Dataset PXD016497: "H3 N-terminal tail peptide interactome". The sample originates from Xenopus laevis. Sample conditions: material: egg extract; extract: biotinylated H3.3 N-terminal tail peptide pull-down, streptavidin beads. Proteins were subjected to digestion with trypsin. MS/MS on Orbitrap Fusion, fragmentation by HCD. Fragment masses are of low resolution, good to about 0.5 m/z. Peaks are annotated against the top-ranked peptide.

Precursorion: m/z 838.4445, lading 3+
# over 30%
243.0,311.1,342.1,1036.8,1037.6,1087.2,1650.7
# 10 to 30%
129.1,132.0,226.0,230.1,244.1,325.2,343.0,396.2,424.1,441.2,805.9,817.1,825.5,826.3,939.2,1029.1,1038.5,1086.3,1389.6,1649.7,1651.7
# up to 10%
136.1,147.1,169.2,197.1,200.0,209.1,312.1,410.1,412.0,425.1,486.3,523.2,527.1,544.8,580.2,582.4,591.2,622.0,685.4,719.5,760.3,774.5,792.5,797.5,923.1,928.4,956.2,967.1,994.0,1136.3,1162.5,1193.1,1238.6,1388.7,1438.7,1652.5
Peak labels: 147.1 is y1 +K, 244.1 is y2 +P, 580.2 is y5 +AKH, 527.1 is y9^2, 1238.6 is y11 +EG, 719.5 is y13^2 +AQ, 1649.7 is y15 +PD, 825.5 is y15^2, 939.2 is y17^2 +NI, 1036.8 is y19^2 +PV, 1086.3 is y20^2 +V, 1136.3 is y21^2 +V, 243.0 is b2 +NQ, 342.1 is b3 +V, 441.2 is b4 +V, 129.1 is y1-H2O, 325.2 is b3-NH3, 424.1 is b4-NH3, 994.0 is b19-H2O^2, 226.0 is b2-NH3 or y2-H2O, 425.1 is b4-NH3 iso1, 1650.7 is y15 iso1
Call: NQVVPVNIPDAQEGMLEVAKHPK (high, 98%)
Mods: none; Formula: C110H181N31O34S; Calculated mass: 2512.3108 Da; Precursor error: +0.3 ppm; Share of listed intensity explained: 48%; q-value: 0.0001; Precursor neutral mass: 2512.312 Da; Order not fixed by the main ion series: N1-Q2, P5-V6, N7-I8, P9-D10, A11-Q12, E13-G14, M15-V18, A19-H21